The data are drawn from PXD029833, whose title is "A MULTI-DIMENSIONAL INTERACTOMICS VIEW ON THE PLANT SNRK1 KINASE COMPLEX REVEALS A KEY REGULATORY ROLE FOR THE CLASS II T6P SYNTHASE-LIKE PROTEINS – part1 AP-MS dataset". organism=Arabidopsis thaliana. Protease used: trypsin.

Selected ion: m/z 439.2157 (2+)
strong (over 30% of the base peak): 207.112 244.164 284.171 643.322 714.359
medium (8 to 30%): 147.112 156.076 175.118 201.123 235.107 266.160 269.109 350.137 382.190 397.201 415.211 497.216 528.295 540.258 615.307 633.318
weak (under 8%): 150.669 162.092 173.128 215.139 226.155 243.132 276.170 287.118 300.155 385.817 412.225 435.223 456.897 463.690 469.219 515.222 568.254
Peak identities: 147.11 is y1 +K, 284.17 is y2 +H, 415.21 is y3 +M, 528.30 is y4 +I, 643.32 is y5 +D, 714.36 is y6 +A, 235.11 is b2 +YA, 350.14 is b3 +D, 266.16 is y2-H2O, 397.20 is y3-H2O, 207.11 is a2, 300.16 is int. ADI, 382.19 is int. IMH, 497.22 is int. DIMH
Sequences that fit:
1) YADIMHK	0.99
Mass error: +0.5 ppm
Source protein: U4/U6 small nuclear ribonucleoprotein Prp31 homolog (PRP31, Q8RXN6)
Protein positions: 63-69
Organism: Arabidopsis thaliana
Neutral mass: 876.417 Da
Residues the ladder does not order: none